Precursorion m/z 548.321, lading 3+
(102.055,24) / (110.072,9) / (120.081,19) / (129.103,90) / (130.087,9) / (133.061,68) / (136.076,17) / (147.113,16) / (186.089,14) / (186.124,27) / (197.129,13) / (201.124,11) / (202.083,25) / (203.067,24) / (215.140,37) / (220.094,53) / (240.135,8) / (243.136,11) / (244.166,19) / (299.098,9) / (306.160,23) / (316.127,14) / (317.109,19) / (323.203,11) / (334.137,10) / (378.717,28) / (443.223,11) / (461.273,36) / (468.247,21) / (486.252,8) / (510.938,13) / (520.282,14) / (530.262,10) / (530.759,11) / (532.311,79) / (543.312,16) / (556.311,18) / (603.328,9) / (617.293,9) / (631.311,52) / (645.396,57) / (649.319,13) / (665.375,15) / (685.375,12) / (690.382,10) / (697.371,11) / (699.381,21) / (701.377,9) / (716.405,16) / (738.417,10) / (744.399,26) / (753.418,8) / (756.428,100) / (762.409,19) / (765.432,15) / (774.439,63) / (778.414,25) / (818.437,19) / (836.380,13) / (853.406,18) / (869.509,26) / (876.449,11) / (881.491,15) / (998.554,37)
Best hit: LSLKAGDAIEIAGKEK [0.50]; else LSIKAGDAIEIAGKEK [0.50]
I/L variants: identical fragment masses.
Neutral mass: 1641.941 Da
Peak identities, taking the likeliest candidate: 147.113 y1 | 461.273 y4 | 532.311 y5 | 645.396 y6 | 323.203 y6++ | 774.439 y7 | 665.375 y13++ | 765.432 y15++ | 201.124 b2 | 756.428 b8 | 378.717 b8++ | 869.509 b9 | 998.554 b10 | 129.103 y1-H2O | 130.087 y1-NH3 | 738.417 b8-H2O | 102.055 Imm-E
Another precursor seems to contribute: ELKDYLNSN [z=2] - 133.061 y1 | 220.094 y2 | 243.136 b2 | 334.137 y3 | 649.319 b5 | 762.409 b6 | 853.406 y7 | 876.449 b7

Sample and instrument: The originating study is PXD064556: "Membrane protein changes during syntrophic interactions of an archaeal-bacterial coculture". Organisms in this study: Nitratidesulfovibrio vulgaris str. Hildenborough and Methanococcus maripaludis S2. The proteins were cleaved with trypsin. Instrument and fragmentation method: Orbitrap Exploris 480, HCD.